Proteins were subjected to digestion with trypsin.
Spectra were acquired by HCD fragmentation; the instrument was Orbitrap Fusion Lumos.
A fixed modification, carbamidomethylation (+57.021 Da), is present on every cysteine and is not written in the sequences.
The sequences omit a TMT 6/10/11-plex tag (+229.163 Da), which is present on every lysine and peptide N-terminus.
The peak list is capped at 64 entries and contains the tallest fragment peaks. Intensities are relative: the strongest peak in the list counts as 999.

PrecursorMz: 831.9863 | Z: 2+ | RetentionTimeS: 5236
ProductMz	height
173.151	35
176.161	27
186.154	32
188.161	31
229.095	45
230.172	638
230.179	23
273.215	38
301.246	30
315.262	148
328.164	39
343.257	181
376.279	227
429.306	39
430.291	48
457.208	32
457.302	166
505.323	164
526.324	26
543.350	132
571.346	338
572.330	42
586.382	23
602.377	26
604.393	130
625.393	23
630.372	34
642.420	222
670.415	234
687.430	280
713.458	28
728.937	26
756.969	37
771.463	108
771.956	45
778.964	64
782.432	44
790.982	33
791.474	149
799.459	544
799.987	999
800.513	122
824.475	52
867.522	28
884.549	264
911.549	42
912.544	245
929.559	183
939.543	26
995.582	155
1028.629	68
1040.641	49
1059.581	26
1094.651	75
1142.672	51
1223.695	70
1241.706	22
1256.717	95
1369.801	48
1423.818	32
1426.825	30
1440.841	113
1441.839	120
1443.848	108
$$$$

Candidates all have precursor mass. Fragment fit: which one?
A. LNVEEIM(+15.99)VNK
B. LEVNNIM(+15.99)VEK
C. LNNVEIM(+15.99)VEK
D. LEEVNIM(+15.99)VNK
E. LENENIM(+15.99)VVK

The answer is C, LNNVEIM(+15.99)VEK. How many b and y ions does each candidate match? 3 for A, 7 for B, 10 for C, 2 for D and 2 for E.

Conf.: almost certain
Annotation:
799.99  p-CH4SO++
230.17  whole tag
799.46  b5
571.35  b3
687.43  y4-CH4SO
884.55  a6
912.54  b6
670.42  b4
376.28  y1
642.42  a4
929.56  y6-CH4SO
343.26  b1
457.30  b2
505.32  y2
995.58  b7-CH4SO
315.26  a1
543.35  a3
604.39  y3
800.51  y5-CH4SO
771.46  a5
1256.72  y9-CH4SO
1094.65  b8-CH4SO
1223.70  b9-CH4SO
1028.63  y7-CH4SO
1142.67  y8-CH4SO
782.43  b5-NH3
429.31  a2
328.16  NNV internal
457.21  NNVE internal
1059.58  b7
586.38  y3-H2O